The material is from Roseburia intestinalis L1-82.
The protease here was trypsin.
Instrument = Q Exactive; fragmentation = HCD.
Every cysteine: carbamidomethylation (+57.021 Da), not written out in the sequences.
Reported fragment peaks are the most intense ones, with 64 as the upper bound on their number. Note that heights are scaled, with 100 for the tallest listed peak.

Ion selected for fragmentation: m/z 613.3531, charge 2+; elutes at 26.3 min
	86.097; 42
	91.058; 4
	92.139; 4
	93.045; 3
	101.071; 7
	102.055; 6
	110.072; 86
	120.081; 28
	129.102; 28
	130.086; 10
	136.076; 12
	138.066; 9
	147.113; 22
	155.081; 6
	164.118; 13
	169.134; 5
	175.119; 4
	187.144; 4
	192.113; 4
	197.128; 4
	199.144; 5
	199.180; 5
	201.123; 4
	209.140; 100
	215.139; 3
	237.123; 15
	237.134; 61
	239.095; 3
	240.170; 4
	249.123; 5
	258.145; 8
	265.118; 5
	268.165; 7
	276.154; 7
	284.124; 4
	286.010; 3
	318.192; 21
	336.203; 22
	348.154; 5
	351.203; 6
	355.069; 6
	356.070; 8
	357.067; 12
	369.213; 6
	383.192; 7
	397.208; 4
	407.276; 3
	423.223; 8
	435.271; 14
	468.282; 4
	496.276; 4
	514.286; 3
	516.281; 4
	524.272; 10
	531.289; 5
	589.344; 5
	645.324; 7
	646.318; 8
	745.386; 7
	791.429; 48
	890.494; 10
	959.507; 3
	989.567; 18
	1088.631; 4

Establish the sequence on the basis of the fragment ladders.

For precursor m/z 613.3531 and charge 2+: neutral mass 1224.692 Da.

y ladder as read from the C-terminus, with water plus a proton (19.018) as the base:
y1 147.113: +128.095 = K
y2 276.154: +129.041 = E
y3 423.223: +147.069 = F
y4 524.272: +101.049 = T
y 791.429: +267.157 = an unresolved gap
y 890.494: +99.065 = V
y 989.567: +99.073 = V
y 1088.631: +99.064 = V
From the last y ion up to MH+: 137.07 = H

b series, N-terminal end first, starting from the mass of a proton (1.007):
b2 237.134: +236.127 = a gap (could be H + V, in either order)
b3 336.203: +99.069 = V
b4 435.271: +99.068 = V
b6 589.344: +154.073 = a gap (could be G + P, in either order)

The complement of y 524.272 lies 113.09 from b 589.344: L/I

Partial sequence: HVVV[154.073 Da]LTFEK. Read L as L or I.

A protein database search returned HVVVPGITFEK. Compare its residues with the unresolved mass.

154.073 = PG (calculated 154.074)
Total: 1224.687 Da calculated, 1224.692 Da from the precursor.

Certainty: 99%
Annotation:
209.14	a2
110.07	imm(H)
237.13	b2
791.43	y7
86.10	imm(L/I)
120.08	imm(F)
129.10	y1-H2O
336.20	b3
147.11	y1
318.19	b3-H2O
989.57	y9
435.27	b4
524.27	y4
890.49	y8
130.09	y1-NH3
258.15	y2-H2O
423.22	y3
268.17	int. PGI
276.15	y2
645.32	int. PGITFE
155.08	int. PG
102.06	imm(E)
369.21	int. PGIT
249.12	int. TF
589.34	b6
169.13	int. VP-CO
531.29	b10-H2O^2+
199.14	int. VV
187.14	int. IT-CO
197.13	int. VP
516.28	int. PGITF
1088.63	y10
215.14	int. IT
407.28	a4